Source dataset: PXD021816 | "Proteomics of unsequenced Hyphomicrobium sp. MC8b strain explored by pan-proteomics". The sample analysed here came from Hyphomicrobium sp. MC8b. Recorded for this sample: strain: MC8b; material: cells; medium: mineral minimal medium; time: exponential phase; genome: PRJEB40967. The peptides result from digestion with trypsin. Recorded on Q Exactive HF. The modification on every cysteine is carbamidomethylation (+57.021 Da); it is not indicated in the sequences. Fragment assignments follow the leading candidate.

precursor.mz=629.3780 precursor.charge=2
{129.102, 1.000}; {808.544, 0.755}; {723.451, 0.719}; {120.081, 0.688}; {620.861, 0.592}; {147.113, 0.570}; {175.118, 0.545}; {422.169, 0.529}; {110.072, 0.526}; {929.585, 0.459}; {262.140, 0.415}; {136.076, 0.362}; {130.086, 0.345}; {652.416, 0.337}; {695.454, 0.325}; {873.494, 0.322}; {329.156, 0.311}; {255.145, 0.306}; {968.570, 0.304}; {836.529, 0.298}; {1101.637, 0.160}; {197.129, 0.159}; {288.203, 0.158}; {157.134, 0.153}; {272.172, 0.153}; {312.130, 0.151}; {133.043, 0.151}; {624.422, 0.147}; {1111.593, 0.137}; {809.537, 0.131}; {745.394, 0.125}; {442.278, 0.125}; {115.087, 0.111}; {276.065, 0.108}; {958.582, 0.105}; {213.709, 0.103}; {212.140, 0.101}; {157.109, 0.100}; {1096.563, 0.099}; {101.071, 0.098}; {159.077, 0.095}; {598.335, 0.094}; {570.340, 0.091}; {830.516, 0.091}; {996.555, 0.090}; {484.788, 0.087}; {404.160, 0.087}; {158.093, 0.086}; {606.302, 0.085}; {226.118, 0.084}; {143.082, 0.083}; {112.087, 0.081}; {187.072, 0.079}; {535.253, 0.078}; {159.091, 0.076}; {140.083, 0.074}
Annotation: y1+ at 175.118, y2+ at 272.172, y7+ at 830.516, y8+ at 929.585, y10+ at 1101.637, b3+ at 329.156, b6+ at 598.335, b7+ at 745.394, b8+ at 873.494, y1-H2O+ at 157.109, y1-NH3+ at 158.093, y2-NH3+ at 255.145, b3-NH3+ at 312.130, b9-H2O+ at 968.570, b9-H2O++ at 484.788, precursor-NH3++ at 620.861, imm(R-NH3) at 112.087, imm(F) at 120.081
Rank 1: RGDVAVFKLPR [very high, 99%]
Modified residues: none | Formula: C57H96N18O14 | Calculated monoisotopic mass: 1256.7353 Da | Precursor mass error: +4.9 ppm | Matched intensity: 34% | Bonds covered: 8 of 10 | Neutral mass: 1256.741 Da | Stretches of unproven order: G2-D3, A5-V6